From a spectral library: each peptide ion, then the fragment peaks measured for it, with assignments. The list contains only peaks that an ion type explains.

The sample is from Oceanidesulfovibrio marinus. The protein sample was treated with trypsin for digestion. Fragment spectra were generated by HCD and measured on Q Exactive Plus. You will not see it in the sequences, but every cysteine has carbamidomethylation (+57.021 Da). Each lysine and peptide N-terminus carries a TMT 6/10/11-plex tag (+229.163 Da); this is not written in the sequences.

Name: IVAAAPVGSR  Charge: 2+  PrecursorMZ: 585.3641
<pre>
1) 112.087 (9) [immonium R-NH3]
2) 158.092 (17) [y1-NH3]
3) 175.119 (70) [y1]
4) 230.170 (100) [tag ion]
5) 242.149 (4) [internal VAA]
6) 245.124 (4) [y2-NH3]
7) 254.149 (4) [internal PVG]
8) 302.145 (11) [y3-NH3]
9) 315.258 (28) [a1]
10) 343.253 (55) [b1]
11) 414.326 (4) [a2]
12) 442.322 (30) [b2]
13) 498.265 (11) [y5-NH3]
14) 513.359 (12) [b3]
15) 515.293 (9) [y5]
16) 576.356 (9) [precursor-H2O++]
17) 655.433 (36) [b5]
18) 657.364 (9) [y7]
19) 728.403 (24) [y8]
20) 827.472 (40) [y9]
21) 851.549 (6) [b7]
</pre>
Confidence in the match: 99%

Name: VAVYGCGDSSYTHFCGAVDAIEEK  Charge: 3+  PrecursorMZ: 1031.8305
<pre>
1) 110.071 (100) [immonium H]
2) 136.076 (26) [immonium Y]
3) 211.118 (8) [internal TH-CO]
4) 230.170 (53) [tag ion]
5) 239.113 (9) [internal TH]
6) 257.139 (4) [internal HF-CO]
7) 285.134 (13) [internal HF]
8) 301.243 (19) [a1]
9) 329.238 (44) [b1]
10) 376.275 (48) [y1]
11) 386.183 (5) [internal THF]
12) 400.275 (39) [b2]
13) 471.348 (5) [a3]
14) 499.343 (58) [b3]
15) 505.317 (42) [y2]
16) 634.360 (50) [y3]
17) 662.407 (32) [b4]
18) 719.430 (8) [b5]
19) 747.444 (26) [y4]
20) 802.900 (45) [y12++]
21) 804.870 (34) [b13-H2O++]
22) 813.874 (50) [b13++]
23) 818.481 (67) [y5]
24) 853.423 (19) [y13++]
25) 879.463 (11) [b6]
26) 887.408 (43) [b14++]
27) 933.508 (66) [y6]
28) 936.480 (4) [b7]
29) 967.423 (31) [b15++]
30) 995.934 (19) [b16++]
31) 1021.990 (23) [y16++]
32) 1025.824 (23) [precursor-H2O+++]
33) 1051.507 (42) [b8]
34) 1080.987 (23) [b18++]
35) 1103.613 (13) [y8]
36) 1138.502 (41) [b19++]
37) 1160.635 (48) [y9]
38) 1174.019 (15) [b20++]
39) 1207.557 (10) [b10-H2O]
40) 1216.540 (10) [y20++]
41) 1225.574 (13) [b10]
42) 1230.552 (6) [b21++]
43) 1295.076 (6) [b22++]
44) 1298.074 (12) [y21++]
45) 1303.645 (7) [y10-NH3]
46) 1320.665 (61) [y10]
47) 1347.605 (5) [y22++]
48) 1359.605 (4) [b23++]
49) 1370.624 (4) [b11-H2O]
50) 1383.122 (10) [y23++]
51) 1388.635 (20) [b11]
52) 1467.733 (46) [y11]
53) 1471.671 (15) [b12-H2O]
54) 1489.681 (34) [b12]
55) 1604.792 (11) [y12]
56) 1626.738 (4) [b13]
57) 1705.843 (6) [y13]
</pre>
Confidence in the match: 99%

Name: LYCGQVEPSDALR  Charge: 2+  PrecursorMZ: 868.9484
<pre>
1) 112.087 (3) [immonium R-NH3]
2) 157.108 (3) [y1-H2O]
3) 158.092 (8) [y1-NH3]
4) 175.119 (66) [y1]
5) 185.128 (2) [internal AL]
6) 200.139 (15) [internal QV-CO]
7) 228.134 (10) [internal QV]
8) 230.170 (58) [tag ion]
9) 271.176 (7) [y2-NH3]
10) 282.108 (2) [internal PSD-H2O]
11) 288.202 (5) [y2]
12) 300.118 (6) [internal PSD]
13) 315.259 (25) [a1]
14) 342.212 (4) [y3-NH3]
15) 343.253 (58) [b1]
16) 359.239 (100) [y3]
17) 371.156 (6) [internal PSDA]
18) 474.266 (3) [y4]
19) 478.322 (4) [a2]
20) 484.240 (3) [internal PSDAL]
21) 506.316 (24) [b2]
22) 638.352 (4) [a3]
23) 641.325 (9) [y6-NH3]
24) 658.350 (63) [y6]
25) 666.347 (12) [b3]
26) 723.369 (6) [b4]
27) 787.393 (10) [y7]
28) 851.427 (20) [b5]
29) 859.939 (10) [precursor-H2O++]
30) 860.431 (26) [precursor-NH3++]
31) 886.460 (7) [y8]
32) 922.502 (3) [a6]
33) 950.495 (18) [b6]
34) 1014.521 (2) [y9]
35) 1051.544 (4) [a7]
36) 1071.543 (13) [y10]
37) 1079.537 (51) [b7]
38) 1231.570 (14) [y11]
39) 1378.648 (23) [b10]
40) 1394.634 (22) [y12]
41) 1449.681 (5) [b11]
42) 1562.760 (5) [b12]
43) 1563.761 (6) [b12 13C]
</pre>
Confidence in the match: 99%

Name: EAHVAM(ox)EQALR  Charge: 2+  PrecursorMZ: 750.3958
<pre>
1) 175.119 (12) [y1]
2) 230.170 (5) [tag ion]
3) 331.217 (2) [a1]
4) 359.211 (8) [b1]
5) 430.248 (3) [b2]
6) 487.300 (2) [y4]
7) 567.309 (6) [b3]
8) 638.380 (3) [a4]
9) 666.381 (3) [b4]
10) 718.396 (100) [precursor-CH4SO++]
11) 770.417 (3) [y7-CH4SO]
12) 1006.542 (2) [y9-CH4SO]
13) 1141.585 (2) [y10]
</pre>
Confidence in the match: 99%

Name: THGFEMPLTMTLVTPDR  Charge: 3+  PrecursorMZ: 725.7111
<pre>
1) 102.055 (12) [immonium E]
2) 104.053 (9) [immonium M]
3) 110.071 (8) [immonium H]
4) 120.081 (72) [immonium F]
5) 175.119 (33) [y1]
6) 183.149 (34) [internal PL-CO]
7) 187.144 (4) [internal LT-CO]
8) 197.128 (8) [internal LT-H2O]
9) 205.099 (4) [internal TM-CO]
10) 211.144 (20) [internal PL]
11) 213.087 (5) [internal PD]
12) 215.139 (6) [internal LT]
13) 230.170 (23) [tag ion]
14) 233.095 (5) [internal TM]
15) 263.153 (11) [b3++]
16) 294.181 (29) [internal PLT-H2O]
17) 312.191 (14) [internal PLT]
18) 316.131 (5) [internal GFE-H2O]
19) 331.218 (4) [b1]
20) 334.139 (9) [internal GFE]
21) 336.687 (17) [b4++]
22) 370.171 (10) [y3-NH3]
23) 401.208 (100) [b5++]
24) 457.722 (7) [b6-H2O++]
25) 466.728 (50) [b6++]
26) 468.277 (8) [b2]
27) 488.246 (24) [y4]
28) 515.254 (21) [b7++]
29) 525.298 (10) [b3]
30) 571.796 (11) [b8++]
31) 587.314 (42) [y5]
32) 613.316 (26) [b9-H2O++]
33) 622.322 (9) [b9++]
34) 672.367 (9) [b4]
35) 700.399 (22) [y6]
36) 729.358 (11) [b11-H2O++]
37) 773.411 (4) [a5]
38) 801.414 (29) [b5]
39) 904.454 (8) [a6]
40) 932.449 (55) [b6]
41) 1033.535 (31) [y9]
42) 1142.586 (4) [b8]
43) 1146.615 (9) [y10]
44) 1225.649 (4) [y11-H2O]
45) 1243.670 (20) [y11]
</pre>
Confidence in the match: 99%

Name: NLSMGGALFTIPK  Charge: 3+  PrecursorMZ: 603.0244
<pre>
1) 120.081 (27) [immonium F]
2) 211.144 (2) [internal IP]
3) 221.128 (2) [internal FT-CO]
4) 230.170 (13) [tag ion]
5) 231.113 (10) [internal FT-H2O]
6) 233.164 (2) [internal LF-CO]
7) 237.168 (11) [y2++]
8) 249.123 (3) [internal FT]
9) 261.160 (1) [internal LF]
10) 344.196 (9) [internal LFT-H2O]
11) 362.207 (2) [internal LFT]
12) 376.275 (14) [y1]
13) 457.298 (3) [b2]
14) 473.328 (100) [y2]
15) 526.319 (1) [b3-H2O]
16) 544.329 (2) [b3]
17) 586.413 (4) [y3]
18) 657.362 (1) [b4-H2O]
19) 675.370 (3) [b4]
20) 687.459 (5) [y4]
21) 789.412 (12) [b6]
22) 832.454 (2) [a7]
23) 834.527 (3) [y5]
24) 860.449 (32) [b7]
25) 973.535 (14) [b8]
26) 1120.606 (2) [b9]
27) 1203.639 (6) [b10-H2O]
28) 1221.652 (1) [b10]
</pre>
Confidence in the match: 98%